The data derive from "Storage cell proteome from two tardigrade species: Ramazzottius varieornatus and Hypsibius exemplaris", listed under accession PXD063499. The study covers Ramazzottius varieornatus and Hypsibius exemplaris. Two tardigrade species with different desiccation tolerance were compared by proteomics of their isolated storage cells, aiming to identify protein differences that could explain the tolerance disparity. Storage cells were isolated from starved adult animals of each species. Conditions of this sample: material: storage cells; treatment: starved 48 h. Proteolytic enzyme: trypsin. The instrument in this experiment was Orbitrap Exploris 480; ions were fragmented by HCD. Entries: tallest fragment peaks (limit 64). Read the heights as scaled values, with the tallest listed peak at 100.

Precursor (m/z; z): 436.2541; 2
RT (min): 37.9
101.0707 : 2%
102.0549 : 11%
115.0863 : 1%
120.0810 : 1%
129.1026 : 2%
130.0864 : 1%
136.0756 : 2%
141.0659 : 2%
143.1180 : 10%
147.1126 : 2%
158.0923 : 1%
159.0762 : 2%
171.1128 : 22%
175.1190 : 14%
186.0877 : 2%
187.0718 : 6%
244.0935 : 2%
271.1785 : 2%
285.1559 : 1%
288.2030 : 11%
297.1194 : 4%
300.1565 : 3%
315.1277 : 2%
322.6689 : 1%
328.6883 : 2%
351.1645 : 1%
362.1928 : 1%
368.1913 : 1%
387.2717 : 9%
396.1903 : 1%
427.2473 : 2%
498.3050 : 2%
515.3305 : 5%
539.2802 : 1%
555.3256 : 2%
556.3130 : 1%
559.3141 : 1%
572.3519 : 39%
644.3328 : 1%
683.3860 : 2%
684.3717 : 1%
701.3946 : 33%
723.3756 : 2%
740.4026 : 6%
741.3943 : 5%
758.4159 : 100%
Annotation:
175.1190 y1
288.2030 y2
387.2717 y3
515.3305 y4
572.3519 y5
701.3946 y6
758.4159 y7
171.1128 b2
300.1565 b3
158.0923 y1-NH3
271.1785 y2-NH3
498.3050 y4-NH3
555.3256 y5-NH3
683.3860 y6-H2O
684.3717 y6-NH3
740.4026 y7-H2O
741.3943 y7-NH3
143.1180 a2
427.2473 parent-H2O^2
159.0762 int GE-CO
186.0877 int GQ
187.0718 int GE
244.0935 int GEG
285.1559 int GQV
297.1194 int EGQ-H2O
315.1277 int EGQ
101.0707 immonium Q
102.0549 immonium E
Candidates, best first: {"LGEGQVIR": "confident, 98%"}
Chemical formula: C37H66N12O12
Calculated monoisotopic mass: 870.4923 Da
Precursor error: +1.5 ppm
Matched intensity: 92%
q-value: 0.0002
Source protein: peptidylprolyl isomerase (RvY_10684, A0A1D1VIY9)
Precursor neutral mass: 870.494 Da